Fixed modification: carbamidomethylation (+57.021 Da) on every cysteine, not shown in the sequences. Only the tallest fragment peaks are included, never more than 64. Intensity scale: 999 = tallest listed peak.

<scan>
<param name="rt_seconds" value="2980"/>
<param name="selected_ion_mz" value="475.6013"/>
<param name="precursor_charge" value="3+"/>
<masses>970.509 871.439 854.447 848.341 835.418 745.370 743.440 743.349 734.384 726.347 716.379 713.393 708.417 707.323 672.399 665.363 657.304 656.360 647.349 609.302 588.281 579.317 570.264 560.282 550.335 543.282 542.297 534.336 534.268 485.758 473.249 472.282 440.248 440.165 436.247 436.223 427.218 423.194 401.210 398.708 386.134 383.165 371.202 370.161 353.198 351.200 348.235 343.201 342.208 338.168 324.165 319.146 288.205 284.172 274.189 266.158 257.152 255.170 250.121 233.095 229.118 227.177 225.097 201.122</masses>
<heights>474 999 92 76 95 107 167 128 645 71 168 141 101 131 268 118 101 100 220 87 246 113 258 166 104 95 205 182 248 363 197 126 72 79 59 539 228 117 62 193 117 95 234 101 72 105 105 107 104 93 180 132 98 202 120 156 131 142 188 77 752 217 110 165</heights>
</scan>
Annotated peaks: y2 = 284.172; y3 = 371.202; y4 = 534.268; y5 = 647.349; y6 = 734.384; y7 = 871.439; y7++ = 436.223; y8 = 970.509; y8++ = 485.758; y9++ = 542.297; y11++ = 656.360; b2 = 229.118; b3 = 342.208; y3-H2O = 353.198; y6-H2O = 716.379; y7-H2O++ = 427.218; a2 = 201.122; int. HS = 225.097; int. LI = 227.177; int. VHS = 324.165
Ranking:
1. LDLIVHSLYSHK, 0.99
Modified residues: none
Elemental formula: C66H105N17O18
Error: -0.2 ppm
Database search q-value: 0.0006
Peptide ends: one end was not made by the enzyme

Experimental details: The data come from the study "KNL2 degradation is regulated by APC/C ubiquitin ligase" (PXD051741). organism=Arabidopsis thaliana. The sample: extract: IgG bead affinity purification, in-gel tryptic digest. Digestion of the proteins employed trypsin. The mass spectrometer was maXis.